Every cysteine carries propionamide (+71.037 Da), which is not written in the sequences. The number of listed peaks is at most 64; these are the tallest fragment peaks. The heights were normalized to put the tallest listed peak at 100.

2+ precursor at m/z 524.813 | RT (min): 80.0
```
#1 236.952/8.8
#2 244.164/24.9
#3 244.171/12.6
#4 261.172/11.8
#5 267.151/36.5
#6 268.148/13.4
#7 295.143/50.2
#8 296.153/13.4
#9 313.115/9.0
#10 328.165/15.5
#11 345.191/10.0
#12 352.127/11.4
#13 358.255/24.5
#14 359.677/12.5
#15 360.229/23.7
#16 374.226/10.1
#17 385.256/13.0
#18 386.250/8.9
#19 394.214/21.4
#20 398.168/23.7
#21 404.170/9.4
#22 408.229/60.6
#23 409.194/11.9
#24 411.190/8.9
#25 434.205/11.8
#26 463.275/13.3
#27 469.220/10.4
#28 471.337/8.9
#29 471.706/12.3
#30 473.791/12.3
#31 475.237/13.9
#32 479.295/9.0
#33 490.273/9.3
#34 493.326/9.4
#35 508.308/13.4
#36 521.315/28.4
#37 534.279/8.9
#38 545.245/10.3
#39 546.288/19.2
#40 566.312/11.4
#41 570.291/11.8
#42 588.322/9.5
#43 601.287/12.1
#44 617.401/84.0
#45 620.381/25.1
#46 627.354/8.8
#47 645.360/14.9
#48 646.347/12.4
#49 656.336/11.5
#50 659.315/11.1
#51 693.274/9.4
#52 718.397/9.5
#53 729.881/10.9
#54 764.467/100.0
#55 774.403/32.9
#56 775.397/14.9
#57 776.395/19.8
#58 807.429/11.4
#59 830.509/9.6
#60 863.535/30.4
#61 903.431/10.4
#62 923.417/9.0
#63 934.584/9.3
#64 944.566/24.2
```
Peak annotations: 244.164 y2 +PK; 617.401 y5 +FLL; 764.467 y6 +F; 863.535 y7 +V; 934.584 y8 +A; 374.226 y6-17^2+; 408.229 internal FFL
Best hit: NAVFFLLPK - secure
Mods: none; Molecular formula: C53H81N11O11; Explained intensity: 28%; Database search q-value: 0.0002; Source protein: DNA-dependent protein kinase catalytic subunit (PRKDC, P78527); Position in protein: 2380-2388; Organism: Homo sapiens; Observed mass: 1047.611 Da; Peptide ends: one end was not made by the enzyme

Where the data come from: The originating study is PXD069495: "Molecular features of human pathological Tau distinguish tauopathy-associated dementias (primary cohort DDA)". Species of origin: Homo sapiens. Conditions of this sample: material: cerebral cortex; clinical group: chronic traumatic encephalopathy; extract: sarkosyl-insoluble fraction. Digestion protease: trypsin. Mass spectrometer used: timsTOF Pro.